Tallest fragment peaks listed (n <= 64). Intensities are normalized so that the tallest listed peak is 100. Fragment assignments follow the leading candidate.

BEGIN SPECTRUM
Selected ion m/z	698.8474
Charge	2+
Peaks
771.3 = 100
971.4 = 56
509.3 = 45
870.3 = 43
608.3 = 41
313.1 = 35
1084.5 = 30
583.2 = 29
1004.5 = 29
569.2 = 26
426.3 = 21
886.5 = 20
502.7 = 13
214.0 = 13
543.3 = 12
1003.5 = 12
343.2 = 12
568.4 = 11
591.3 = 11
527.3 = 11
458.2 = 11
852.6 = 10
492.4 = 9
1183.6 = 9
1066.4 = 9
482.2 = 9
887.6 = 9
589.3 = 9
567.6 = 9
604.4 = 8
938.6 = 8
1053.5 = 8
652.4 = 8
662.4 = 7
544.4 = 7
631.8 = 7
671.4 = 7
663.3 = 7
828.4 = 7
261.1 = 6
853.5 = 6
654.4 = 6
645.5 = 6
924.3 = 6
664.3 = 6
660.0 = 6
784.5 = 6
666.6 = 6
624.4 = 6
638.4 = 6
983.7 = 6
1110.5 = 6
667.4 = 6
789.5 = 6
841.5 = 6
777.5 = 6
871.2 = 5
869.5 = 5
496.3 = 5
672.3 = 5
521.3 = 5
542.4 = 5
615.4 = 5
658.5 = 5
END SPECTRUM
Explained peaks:
m/z 482.2: y3
m/z 569.2: y4
m/z 771.3: y6
m/z 870.3: y7
m/z 971.4: y8
m/z 1084.5: y9
m/z 1183.6: y10
m/z 214.0: b2
m/z 313.1: b3
m/z 426.3: b4
m/z 527.3: b5
m/z 828.4: b8
m/z 1066.4: y9-H2O
m/z 583.2: y10-H2O(2+)
m/z 509.3: b5-H2O
m/z 608.3: b6-H2O
m/z 871.2: y7 M+1
Peptide call: (cam)-VGVLTVSDSC(cam)FR, 70%
Observed mass: 1395.680 Da

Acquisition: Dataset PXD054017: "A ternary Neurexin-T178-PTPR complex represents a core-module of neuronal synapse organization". The study covers Mus musculus and Rattus norvegicus. Sample details: material: brain membrane fraction; treatment: affinity purification with anti-NRX1-3; method: Orbitrap Elite, CID top10. Peptides were produced with trypsin as the protease. Fragment m/z values are accurate only to about 0.5.